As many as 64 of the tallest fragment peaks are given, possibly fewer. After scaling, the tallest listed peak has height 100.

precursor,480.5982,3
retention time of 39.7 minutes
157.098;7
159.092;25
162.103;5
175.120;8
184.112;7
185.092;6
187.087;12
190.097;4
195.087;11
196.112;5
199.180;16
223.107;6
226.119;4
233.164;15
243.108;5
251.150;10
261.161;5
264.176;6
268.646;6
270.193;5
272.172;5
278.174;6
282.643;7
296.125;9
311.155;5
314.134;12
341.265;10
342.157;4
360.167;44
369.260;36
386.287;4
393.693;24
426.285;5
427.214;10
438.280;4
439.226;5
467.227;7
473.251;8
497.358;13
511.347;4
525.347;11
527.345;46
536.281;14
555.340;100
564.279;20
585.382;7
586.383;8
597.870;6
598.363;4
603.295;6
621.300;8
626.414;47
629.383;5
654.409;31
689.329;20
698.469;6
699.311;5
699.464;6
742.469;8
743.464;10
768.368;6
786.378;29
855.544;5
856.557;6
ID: RLVWVPSELHGF - near certain
Mods: none; Precursor error: +0.5 ppm; Matched intensity: 67%; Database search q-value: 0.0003; Protein: Myosin-14 (MYH14, Q7Z406); Precursor neutral mass: 1438.773 Da; Order not fixed by the main ion series: R1-L2, S7-E8, G11-F12
What each peak is: int PS-CO at 157.098, imm(W) at 159.092, int PS at 185.092, int HG at 195.087, y2 at 223.107, int LH at 251.150, b2 at 270.193, b4^2 at 278.174, int PSE-H2O at 296.125, int PSE at 314.134, a3 at 341.265, y3-H2O at 342.157, y3 at 360.167, b3 at 369.260, y7^2 at 393.693, int SELH at 467.227, y4 at 473.251, a4 at 527.345, b4 at 555.340, int PSELH at 564.279, int PSELHG at 621.300, a5 at 626.414, b5 at 654.409, y6 at 689.329, y7-H2O at 768.368, y7 at 786.378

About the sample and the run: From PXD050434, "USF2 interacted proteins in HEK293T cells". The analysed material came from Homo sapiens. Conditions of this sample: strain: HEK293T; material: cells; genotype: overexpression of GFP-USF2; treatment: GFP-Trap pull-down (bait GFP-USF2); extract: GFP-Trap eluate. The peptides come from proteins digested with trypsin. Instrument used: Orbitrap Exploris 240. Fragmentation used: HCD.